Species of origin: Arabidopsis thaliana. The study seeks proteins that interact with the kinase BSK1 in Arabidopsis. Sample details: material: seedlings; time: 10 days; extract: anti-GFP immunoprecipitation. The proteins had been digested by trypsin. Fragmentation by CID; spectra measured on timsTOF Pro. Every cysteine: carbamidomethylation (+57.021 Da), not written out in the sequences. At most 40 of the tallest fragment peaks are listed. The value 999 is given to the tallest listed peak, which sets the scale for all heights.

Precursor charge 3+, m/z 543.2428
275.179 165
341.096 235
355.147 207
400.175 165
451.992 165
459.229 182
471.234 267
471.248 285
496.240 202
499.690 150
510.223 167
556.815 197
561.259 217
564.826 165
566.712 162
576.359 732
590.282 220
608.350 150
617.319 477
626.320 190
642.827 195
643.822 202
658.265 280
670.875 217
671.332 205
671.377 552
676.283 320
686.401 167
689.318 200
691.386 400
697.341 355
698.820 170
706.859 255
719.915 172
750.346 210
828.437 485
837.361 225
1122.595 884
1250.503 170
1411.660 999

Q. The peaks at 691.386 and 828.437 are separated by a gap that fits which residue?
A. A residue mass of 137.059, that of histidine (H), matches the observed gap of 137.051.

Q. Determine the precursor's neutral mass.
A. M = (m/z − 1.00728) × 3 = 1626.707 Da.

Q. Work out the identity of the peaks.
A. 576.359 -> y5, 691.386 -> y6 +D, 828.437 -> y7 +H, 1122.595 -> y9 +FF, 626.320 -> y10(2+) +E, 1411.660 -> y11 +C, 617.319 -> y10-H2O(2+), 697.341 -> y11-H2O(2+)

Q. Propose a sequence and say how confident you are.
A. {"ESCEFFHDPFKGK": 0.99}